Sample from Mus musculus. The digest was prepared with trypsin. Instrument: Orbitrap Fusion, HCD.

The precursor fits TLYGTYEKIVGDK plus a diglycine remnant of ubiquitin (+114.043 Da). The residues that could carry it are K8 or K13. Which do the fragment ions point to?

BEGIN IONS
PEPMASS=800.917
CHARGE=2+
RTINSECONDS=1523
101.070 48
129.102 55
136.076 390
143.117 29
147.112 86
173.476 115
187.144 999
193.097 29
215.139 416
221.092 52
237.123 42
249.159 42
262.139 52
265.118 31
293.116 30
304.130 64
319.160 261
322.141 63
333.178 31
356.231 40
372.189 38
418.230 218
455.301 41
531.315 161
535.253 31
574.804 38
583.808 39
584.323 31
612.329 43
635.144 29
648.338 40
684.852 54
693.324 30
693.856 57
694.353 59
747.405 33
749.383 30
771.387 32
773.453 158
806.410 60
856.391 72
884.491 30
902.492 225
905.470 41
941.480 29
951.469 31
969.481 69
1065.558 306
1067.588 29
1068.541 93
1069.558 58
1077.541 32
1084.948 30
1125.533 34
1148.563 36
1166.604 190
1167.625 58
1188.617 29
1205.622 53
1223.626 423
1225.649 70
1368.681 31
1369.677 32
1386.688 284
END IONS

The fragment evidence, y_3 at 319.160, y_4 at 418.230 and y_5 at 531.315, agrees with K8 but not with K13. Modified at K8: TLYGTYEK(gg)IVGDK.

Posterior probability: 0.99
Labelled peaks: 187.144 is a_2, 1223.626 is y_10, 215.139 is b_2, 136.076 is imm(Y), 1065.558 is y_8, 1386.688 is y_11, 319.160 is y_3, 902.492 is y_7, 418.230 is y_4, 1166.604 is y_9, 531.315 is y_5, 773.453 is y_6, 147.112 is y_1, 304.130 is internal YGT-H2O, 322.141 is internal YGT, 694.353 is y_11++ M+1, 693.856 is y_11++, 129.102 is y_1-H2O, 1205.622 is y_10-H2O, 221.092 is internal YG, 262.139 is y_2, 237.123 is internal TY-CO, 455.301 is internal K(gg)IV, 648.338 is internal YEK(gg)I, 356.231 is internal K(gg)I, 583.808 is y_9++, 574.804 is y_9-H2O++, 372.189 is internal EK(gg), 1369.677 is y_11-NH3, 535.253 is internal YEK(gg), 1368.681 is y_11-H2O, 265.118 is internal TY, 884.491 is y_7-H2O, 193.097 is internal YG-CO